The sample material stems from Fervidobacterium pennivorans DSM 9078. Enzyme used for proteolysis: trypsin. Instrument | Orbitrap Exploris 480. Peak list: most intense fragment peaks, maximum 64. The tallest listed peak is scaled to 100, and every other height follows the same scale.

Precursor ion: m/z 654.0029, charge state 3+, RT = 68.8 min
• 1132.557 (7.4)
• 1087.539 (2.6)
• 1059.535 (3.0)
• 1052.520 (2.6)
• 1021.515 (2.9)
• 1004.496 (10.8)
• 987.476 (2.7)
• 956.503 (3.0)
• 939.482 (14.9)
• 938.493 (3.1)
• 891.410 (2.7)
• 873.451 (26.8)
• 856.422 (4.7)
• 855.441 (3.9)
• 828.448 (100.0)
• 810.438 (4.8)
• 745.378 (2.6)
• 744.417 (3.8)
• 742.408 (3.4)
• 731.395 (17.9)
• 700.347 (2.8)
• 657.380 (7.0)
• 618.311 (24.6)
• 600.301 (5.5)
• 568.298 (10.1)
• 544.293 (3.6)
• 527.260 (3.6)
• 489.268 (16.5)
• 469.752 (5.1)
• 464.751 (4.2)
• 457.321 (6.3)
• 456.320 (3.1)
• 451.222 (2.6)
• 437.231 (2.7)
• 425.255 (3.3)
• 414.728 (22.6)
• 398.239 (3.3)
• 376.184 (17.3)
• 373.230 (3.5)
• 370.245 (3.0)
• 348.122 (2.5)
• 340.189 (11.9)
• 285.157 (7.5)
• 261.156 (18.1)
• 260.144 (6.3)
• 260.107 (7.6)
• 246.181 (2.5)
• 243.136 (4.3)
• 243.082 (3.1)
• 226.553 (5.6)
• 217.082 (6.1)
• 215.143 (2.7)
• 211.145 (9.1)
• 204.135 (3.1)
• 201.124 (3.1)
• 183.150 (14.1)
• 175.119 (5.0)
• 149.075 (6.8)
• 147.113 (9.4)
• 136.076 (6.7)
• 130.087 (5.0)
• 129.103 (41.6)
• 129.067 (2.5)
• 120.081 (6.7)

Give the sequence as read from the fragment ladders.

The 3+ precursor at m/z 654.0029 corresponds to a neutral mass of 1958.987 Da.

y ladder (C-terminus first), start = water + proton (19.018):
y1 147.113: +128.095 = K
y2 204.135: +57.022 = G
y3 261.156: +57.021 = G
y4 376.184: +115.028 = D
y5 489.268: +113.084 = L/I
y6 618.311: +129.043 = E
y7 731.395: +113.084 = L/I
y8 828.448: +97.053 = P
y9 956.503: +128.055 = Q
y10 1087.539: +131.036 = M
Remainder from the last y ion to MH+: 872.46 = unidentified residues

b series, N-terminal residue first, counted from a proton (1.007):
b2 260.144: +259.137 = a gap consistent with K + M
b3 373.230: +113.086 = L/I
b5 544.293: +171.063 = a gap consistent with G + N
b6 657.380: +113.087 = L/I
b8 873.451: +216.071 = a gap consistent with D + T, or E + S
b9 1004.496: +131.045 = M
b10 1132.557: +128.061 = Q

Reading, N- to C-terminus: (259.137 Da)L(171.063 Da)L(216.071 Da)MQPLELDGGK (unresolved stretches are given as masses). Any L could be I.

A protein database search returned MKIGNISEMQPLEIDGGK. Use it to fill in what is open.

The gap of 259.137 is MK, calculated 259.135.
The gap of 171.063 is GN, calculated 171.064.
The gap of 216.071 is SE, calculated 216.075.
The peptide's calculated mass is 1958.981 Da.

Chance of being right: 0.99
Matched peaks:
129.103,y1-H2O
130.087,y1-NH3
147.113,y1
183.150,internal PL-CO
201.124,internal IS
204.135,y2
211.145,internal PL
217.082,internal SE
243.136,internal LE
260.107,internal MQ
260.144,b2
261.156,y3
285.157,internal IGN
340.189,internal PLE
348.122,internal SEM
373.230,b3
376.184,y4
398.239,internal IGNI
414.728,y8++
437.231,b8++
469.752,y9-H2O++
489.268,y5
544.293,b5
568.298,internal PLEID
600.301,y6-H2O
618.311,y6
657.380,b6
700.347,y13-NH3++
731.395,y7
810.438,y8-H2O
828.448,y8
855.441,b8-H2O
856.422,b8-NH3
873.451,b8
938.493,y9-H2O
939.482,y9-NH3
956.503,y9
1004.496,b9
1087.539,y10
1132.557,b10